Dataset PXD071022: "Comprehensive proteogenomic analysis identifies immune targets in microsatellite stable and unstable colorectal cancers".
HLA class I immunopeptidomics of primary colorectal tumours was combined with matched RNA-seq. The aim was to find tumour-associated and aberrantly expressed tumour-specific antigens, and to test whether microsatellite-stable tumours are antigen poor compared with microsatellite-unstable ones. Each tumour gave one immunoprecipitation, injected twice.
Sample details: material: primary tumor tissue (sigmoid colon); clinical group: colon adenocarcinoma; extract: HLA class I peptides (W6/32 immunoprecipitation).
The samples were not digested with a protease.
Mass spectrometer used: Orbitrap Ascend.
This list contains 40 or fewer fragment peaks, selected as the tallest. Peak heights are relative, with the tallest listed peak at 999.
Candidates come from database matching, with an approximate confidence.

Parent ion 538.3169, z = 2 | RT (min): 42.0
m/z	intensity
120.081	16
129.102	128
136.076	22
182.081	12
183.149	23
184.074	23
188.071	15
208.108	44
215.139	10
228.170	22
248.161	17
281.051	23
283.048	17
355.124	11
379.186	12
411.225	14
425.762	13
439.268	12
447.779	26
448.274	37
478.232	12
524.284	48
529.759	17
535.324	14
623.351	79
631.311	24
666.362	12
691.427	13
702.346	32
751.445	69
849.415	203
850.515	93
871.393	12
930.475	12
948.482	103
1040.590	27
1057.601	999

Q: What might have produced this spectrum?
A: {"QPVKVRVSY": "99%"}

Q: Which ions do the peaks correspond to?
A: y1 at 182.08, y4 at 524.28, y5 at 623.35, y6 at 751.45, y7 at 850.52, y7++ at 425.76, b8++ at 447.78, b2-H2O at 208.11, b5-NH3 at 535.32, b6-NH3 at 691.43, b8-NH3++ at 439.27, imm(Y) at 136.08
Apparently also in the isolation window: KVFAGYYTK, 2+, precursor 538.79. Ions: b2 at 228.17, y2 at 248.16, y3 at 411.23, y5 at 631.31, b6 at 666.36, y6 at 702.35, y7 at 849.42, b8 at 930.48, y8 at 948.48